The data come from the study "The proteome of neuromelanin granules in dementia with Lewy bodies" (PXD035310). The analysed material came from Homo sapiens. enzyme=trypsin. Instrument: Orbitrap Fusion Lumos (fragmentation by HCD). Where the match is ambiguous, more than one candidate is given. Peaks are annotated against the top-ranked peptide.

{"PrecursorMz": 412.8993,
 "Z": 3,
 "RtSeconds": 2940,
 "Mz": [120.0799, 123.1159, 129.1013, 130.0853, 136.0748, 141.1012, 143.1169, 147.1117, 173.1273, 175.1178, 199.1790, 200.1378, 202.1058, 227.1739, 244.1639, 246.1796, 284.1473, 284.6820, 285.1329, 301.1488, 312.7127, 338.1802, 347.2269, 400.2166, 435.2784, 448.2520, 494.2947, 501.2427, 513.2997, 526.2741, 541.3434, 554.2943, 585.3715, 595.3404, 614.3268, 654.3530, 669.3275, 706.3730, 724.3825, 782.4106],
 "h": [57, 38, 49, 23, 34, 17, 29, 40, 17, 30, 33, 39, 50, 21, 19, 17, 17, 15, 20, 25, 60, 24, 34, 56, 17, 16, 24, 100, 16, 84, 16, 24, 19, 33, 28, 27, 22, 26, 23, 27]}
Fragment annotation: 147.1117 -> y1 +K, 246.1796 -> y2 +V, 347.2269 -> y3 +T, 494.2947 -> y4 +F, 595.3404 -> y5 +T, 724.3825 -> y6 +E, 301.1488 -> b2 +[Carbamidomethyl]-KD, 400.2166 -> b3 +V, 513.2997 -> b4 +L, 129.1013 -> y1-H2O, 130.0853 -> y1-NH3, 706.3730 -> y6-H2O, 120.0799 -> imm(F)
First choice: [Carbamidomethyl]-KDVLETFTVK, probability 0.65; or KD[Carbamidomethyl]VLETFTVK, probability 0.05
Same sequence; the site is what is uncertain.
Observed mass: 1235.676 Da